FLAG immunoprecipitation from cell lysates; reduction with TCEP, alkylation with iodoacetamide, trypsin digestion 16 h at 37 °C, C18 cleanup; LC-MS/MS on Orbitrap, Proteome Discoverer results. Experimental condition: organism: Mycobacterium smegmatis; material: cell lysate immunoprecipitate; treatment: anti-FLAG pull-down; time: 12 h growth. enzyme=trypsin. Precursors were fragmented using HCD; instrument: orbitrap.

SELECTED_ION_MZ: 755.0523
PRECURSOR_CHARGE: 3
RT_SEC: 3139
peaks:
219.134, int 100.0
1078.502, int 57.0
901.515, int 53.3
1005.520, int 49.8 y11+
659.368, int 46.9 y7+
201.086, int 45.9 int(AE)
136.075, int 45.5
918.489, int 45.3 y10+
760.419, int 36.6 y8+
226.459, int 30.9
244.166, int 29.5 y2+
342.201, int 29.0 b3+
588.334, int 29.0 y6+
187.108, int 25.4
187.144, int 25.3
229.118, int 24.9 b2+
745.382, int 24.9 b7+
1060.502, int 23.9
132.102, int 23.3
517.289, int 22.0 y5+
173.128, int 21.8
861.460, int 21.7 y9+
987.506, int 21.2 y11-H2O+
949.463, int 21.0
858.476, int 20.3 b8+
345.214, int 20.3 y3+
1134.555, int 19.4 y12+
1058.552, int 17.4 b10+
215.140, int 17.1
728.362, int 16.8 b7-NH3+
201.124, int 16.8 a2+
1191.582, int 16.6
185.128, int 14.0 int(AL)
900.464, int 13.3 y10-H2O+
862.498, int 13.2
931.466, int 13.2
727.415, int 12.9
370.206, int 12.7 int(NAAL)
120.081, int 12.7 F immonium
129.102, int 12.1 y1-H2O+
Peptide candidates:
* LDLFNAALAEAESGTTAAATTPK - 99%
Molecular formula: C98H159N25O36 | Mass error: -1.3 ppm | Backbone bonds with an ion: 15 of 22 | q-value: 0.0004 | Observed mass: 2262.135 Da | Residues the ladder does not order: L1-D2, F4-A7, A9-E10, A19-T20, P22-K23